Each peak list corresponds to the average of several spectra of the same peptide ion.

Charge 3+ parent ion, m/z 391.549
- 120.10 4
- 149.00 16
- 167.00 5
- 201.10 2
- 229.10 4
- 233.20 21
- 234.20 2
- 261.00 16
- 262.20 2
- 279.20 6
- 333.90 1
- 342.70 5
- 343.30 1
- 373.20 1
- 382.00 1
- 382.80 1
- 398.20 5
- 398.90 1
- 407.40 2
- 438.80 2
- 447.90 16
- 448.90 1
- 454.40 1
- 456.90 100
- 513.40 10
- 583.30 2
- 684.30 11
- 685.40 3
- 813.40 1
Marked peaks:
m/z 583.30: y_5+
m/z 684.30: y_6+ +T
m/z 229.10: y_6+++
m/z 813.40: y_7+ +E
m/z 407.40: y_7++
m/z 456.90: y_8++ +V
m/z 513.40: y_9++ +L
m/z 261.00: b_2+ +FL
m/z 398.20: y_7-H2O++
m/z 447.90: y_8-H2O++
m/z 233.20: a_2+
m/z 685.40: y_6+ isotope
Matches: {"FLVETGEHIK": 0.99}
PTMs: none
Calculated mass: 1171.6237 Da
Share of listed intensity explained: 79%
Protein: Acetyl-CoA carboxylase (cut6, P78820)
Position in protein: 724-733
Organism: Schizosaccharomyces pombe

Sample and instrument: This sample is of Schizosaccharomyces pombe origin. The fragmentation method was CID. Fragment tolerance: 0.5 m/z.